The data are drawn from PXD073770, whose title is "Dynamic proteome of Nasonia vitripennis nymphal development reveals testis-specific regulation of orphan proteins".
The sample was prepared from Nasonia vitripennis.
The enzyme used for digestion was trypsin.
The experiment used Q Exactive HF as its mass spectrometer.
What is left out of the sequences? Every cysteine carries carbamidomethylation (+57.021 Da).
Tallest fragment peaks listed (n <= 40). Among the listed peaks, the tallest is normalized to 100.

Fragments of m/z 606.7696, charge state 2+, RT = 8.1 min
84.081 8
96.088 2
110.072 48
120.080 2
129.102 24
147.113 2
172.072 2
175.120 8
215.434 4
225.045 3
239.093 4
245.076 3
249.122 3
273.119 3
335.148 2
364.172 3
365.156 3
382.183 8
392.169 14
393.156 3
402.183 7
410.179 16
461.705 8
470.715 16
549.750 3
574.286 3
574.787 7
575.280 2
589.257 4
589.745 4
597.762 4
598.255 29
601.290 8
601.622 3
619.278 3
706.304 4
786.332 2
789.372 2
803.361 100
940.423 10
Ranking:
1. NGTHPSHFCR (prob. 99%)
Chemical formula: C50H73N19O15S; Monoisotopic mass: 1211.5254 Da; Intensity explained: 76%; Bonds covered: 8 of 9; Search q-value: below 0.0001; Organism: Nasonia vitripennis; Order taken from the database: H7-F8
Labelled peaks: imm H = 110.072, imm F = 120.080, b2 = 172.072, y1 = 175.120, b3 = 273.119, y2 = 335.148, a4 = 382.183, b4-H2O = 392.169, b4-NH3 = 393.156, y6^2 = 402.183, b4 = 410.179, y7-H2O^2 = 461.705, y7^2 = 470.715, y9^2 = 549.750, parent-H2O^2 = 597.762, parent-NH3^2 = 598.255, y4 = 619.278, y5 = 706.304, y6-NH3 = 786.332, y6 = 803.361, y7 = 940.423